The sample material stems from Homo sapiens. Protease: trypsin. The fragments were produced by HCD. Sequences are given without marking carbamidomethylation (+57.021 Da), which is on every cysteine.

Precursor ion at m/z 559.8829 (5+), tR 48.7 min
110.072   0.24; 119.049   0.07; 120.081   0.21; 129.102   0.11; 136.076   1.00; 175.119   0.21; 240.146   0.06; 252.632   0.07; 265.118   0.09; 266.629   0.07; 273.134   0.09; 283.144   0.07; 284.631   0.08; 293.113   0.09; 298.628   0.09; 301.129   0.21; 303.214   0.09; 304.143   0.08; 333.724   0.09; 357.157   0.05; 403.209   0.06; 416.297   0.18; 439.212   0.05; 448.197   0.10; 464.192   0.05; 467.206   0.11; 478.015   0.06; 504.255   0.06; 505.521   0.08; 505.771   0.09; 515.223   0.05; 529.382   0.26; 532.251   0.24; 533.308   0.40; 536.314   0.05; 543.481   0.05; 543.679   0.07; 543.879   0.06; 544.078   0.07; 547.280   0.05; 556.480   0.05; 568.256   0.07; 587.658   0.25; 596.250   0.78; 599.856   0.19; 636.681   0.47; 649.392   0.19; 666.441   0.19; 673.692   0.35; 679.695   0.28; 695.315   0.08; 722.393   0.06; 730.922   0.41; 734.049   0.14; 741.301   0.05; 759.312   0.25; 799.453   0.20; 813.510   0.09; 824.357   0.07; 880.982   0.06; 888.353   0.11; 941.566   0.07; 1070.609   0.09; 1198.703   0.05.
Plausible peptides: {"M[+15.9949]RYEYEFYHYVKEQFHLLKR": "high, 99%"}
Mods: oxidation on M1; Molecular formula: C132H187N33O33S; Mass error: +3.3 ppm; Share of listed intensity explained: 84%; Bonds covered: 18 of 19; Taxon: Homo sapiens; Precursor neutral mass: 2794.378 Da
Identified fragments: {"Imm-H": 110.07, "Imm-F": 120.08, "Imm-Y": 136.08, "y1": 175.12, "b2-64": 240.15, "internal YE-28": 265.12, "internal YH-28": 273.13, "internal YE": 293.11, "b4^2+": 298.63, "internal YH": 301.13, "y2": 303.21, "b2": 304.14, "y5^2+": 333.72, "b3-64": 403.21, "y3": 416.30, "a3": 439.21, "internal FYH": 448.20, "internal YHY": 464.19, "b3": 467.21, "y4": 529.38, "b4-64": 532.25, "y12^3+": 533.31, "precursor-17^5+": 556.48, "a4": 568.26, "y13^3+": 587.66, "b4": 596.25, "y9^2+": 599.86, "y14^3+": 636.68, "y10^2+": 649.39, "y5": 666.44, "y15^3+": 679.70, "b5-64": 695.32, "y11^2+": 730.92, "y16^3+": 734.05, "b5-18": 741.30, "b5": 759.31, "y12^2+": 799.45, "y6": 813.51, "b6-64": 824.36, "y13^2+": 880.98, "b6": 888.35, "y7": 941.57, "y8": 1070.61, "y9": 1198.70}